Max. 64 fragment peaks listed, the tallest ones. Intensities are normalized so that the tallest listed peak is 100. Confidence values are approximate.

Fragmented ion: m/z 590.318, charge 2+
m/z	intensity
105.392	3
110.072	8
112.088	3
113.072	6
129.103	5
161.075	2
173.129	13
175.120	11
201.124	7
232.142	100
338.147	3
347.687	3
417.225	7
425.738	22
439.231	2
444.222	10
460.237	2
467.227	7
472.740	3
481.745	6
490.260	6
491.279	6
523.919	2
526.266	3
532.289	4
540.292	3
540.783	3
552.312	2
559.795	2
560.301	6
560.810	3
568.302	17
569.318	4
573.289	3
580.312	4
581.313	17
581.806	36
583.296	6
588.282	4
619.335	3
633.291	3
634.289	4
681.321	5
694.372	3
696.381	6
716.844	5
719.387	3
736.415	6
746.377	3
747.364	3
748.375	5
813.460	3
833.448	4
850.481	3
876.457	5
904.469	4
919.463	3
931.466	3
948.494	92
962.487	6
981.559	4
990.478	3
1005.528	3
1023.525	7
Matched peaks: 110.07 immonium H; 112.09 immonium R-NH3; 173.13 a2; 175.12 y1; 201.12 b2; 232.14 y2; 417.23 y7-NH3^2+; 425.74 y7^2+; 439.23 a4; 444.22 y4; 467.23 b4; 481.75 y8-NH3^2+; 490.26 y8^2+; 580.31 b5; 581.31 precursor-H2O^2+; 581.81 precursor-NH3^2+; 583.30 y5-NH3; 696.38 y6-NH3; 719.39 b6-NH3; 736.42 b6; 833.45 y7-NH3; 931.47 b8-NH3; 948.49 b8; 962.49 y8-NH3
First choice: TVEHIRPDGR (0.99)
PTMs: none
Explained intensity: 71%
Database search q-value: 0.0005
Organism: Acididesulfobacillus acetoxydans
Measured neutral mass: 1178.621 Da
Cleavage: one end was not made by the enzyme
Order not fixed by the main ion series: T1-V2, P7-D8

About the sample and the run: The material is from Acididesulfobacillus acetoxydans. Cells sonicated, proteins reduced, alkylated, captured by protein aggregation capture, trypsin digested, C8 cleanup; nanoLC EASY-nLC1000 C18 50 min gradient, Orbitrap Exploris 480 DDA, MaxQuant LFQ. Conditions of this sample: strain: DSM 29876; material: cells; medium: anoxic basal medium with glycerol and yeast extract; time: mid-exponential phase; treatment: sulfate as electron acceptor (20 mM sulfate). Protein digestion was performed with trypsin. Spectra from Orbitrap Exploris 480, fragmentation method HCD.